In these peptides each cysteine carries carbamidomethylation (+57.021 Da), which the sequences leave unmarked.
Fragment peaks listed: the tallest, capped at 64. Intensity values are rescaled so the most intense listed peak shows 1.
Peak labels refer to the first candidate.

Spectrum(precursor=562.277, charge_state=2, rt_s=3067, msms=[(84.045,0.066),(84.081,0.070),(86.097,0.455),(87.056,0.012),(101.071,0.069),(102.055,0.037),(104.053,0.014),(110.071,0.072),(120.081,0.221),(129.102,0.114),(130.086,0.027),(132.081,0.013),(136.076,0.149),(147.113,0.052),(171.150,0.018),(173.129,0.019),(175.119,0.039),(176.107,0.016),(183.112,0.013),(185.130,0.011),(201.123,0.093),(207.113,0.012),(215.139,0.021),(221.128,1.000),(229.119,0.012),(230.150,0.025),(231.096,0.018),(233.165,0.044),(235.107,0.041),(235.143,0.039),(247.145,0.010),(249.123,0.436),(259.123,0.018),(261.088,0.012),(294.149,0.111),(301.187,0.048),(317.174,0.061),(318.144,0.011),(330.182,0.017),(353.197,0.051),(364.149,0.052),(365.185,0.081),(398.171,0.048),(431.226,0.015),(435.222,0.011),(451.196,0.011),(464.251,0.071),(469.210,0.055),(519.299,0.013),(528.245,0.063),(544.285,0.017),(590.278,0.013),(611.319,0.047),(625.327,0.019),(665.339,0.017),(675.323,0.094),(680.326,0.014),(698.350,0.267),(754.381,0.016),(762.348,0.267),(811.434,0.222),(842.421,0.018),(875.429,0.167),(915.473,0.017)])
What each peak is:
  147.113 y1
  294.149 y2
  365.185 y3
  528.245 y4
  675.323 y5
  762.348 y6
  875.429 y7
  249.123 b2
  129.102 y1-H2O
  130.086 y1-NH3
  230.150 y2-CH4SO
  301.187 y3-CH4SO
  464.251 y4-CH4SO
  611.319 y5-CH4SO
  698.350 y6-CH4SO
  811.434 y7-CH4SO
  431.226 b4-H2O
  221.128 a2
  173.129 int(IS-CO)
  183.112 int(IS-H2O)
  201.123 int(IS)
  207.113 int(SF-CO)
  235.107 int(SF)
  398.171 int(SFY)
  469.210 int(SFYA)
  84.081 imm K-NH3
  86.097 imm L/I
  104.053 imm M
  120.081 imm F
  136.076 imm Y
Peptide: TFISFYAM(ox)K [99%]
PTMs: oxidation on M8; Molecular formula: C54H78N10O14S; Explained intensity: 83%; Protein's organism: Sordaria macrospora; Order not shown by the fragments: T1-F2

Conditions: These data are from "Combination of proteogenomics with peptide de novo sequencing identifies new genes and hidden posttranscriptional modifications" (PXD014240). Species of origin: Sordaria macrospora. Sample details: strain: R19027 (wild type); genotype: wild type; genome: PRJNA391581; material: mycelium; time: 7 days; medium: BMM liquid medium; method: trypsin digestion, pH 8. enzyme=trypsin.